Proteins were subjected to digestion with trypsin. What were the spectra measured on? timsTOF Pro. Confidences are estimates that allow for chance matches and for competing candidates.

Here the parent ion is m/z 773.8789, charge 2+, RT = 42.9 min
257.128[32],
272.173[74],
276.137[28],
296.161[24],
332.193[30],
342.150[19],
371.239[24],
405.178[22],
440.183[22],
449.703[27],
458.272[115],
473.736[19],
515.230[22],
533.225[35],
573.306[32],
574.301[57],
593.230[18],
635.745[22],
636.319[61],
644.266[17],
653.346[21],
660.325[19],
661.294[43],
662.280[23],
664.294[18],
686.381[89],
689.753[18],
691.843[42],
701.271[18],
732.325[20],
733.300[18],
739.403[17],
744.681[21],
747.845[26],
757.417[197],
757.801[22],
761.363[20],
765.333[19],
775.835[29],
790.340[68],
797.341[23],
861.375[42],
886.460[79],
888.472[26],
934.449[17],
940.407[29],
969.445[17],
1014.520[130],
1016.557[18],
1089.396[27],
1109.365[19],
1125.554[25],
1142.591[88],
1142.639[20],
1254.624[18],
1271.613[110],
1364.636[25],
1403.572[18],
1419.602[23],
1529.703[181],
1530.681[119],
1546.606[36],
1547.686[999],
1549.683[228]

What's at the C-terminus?
R, that is, arginine.

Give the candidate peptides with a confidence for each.
FQEQQEALDSVPR
Confidence in the match: 0.99

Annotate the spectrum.
y2 (272.173), b2 (276.137), y3 (371.239), b3 (405.178), y4 (458.272), b4-H2O (515.230), b4 (533.225), y5 (573.306), y11++ (636.319), b5-NH3 (644.266), b5 (661.294), y6 (686.381), y12-NH3++ (691.843), y7-H2O (739.403), y7 (757.417), b6 (790.340), b7 (861.375), y8 (886.460), y9 (1014.520), y10-NH3 (1125.554), y10 (1142.591), y11 (1271.613)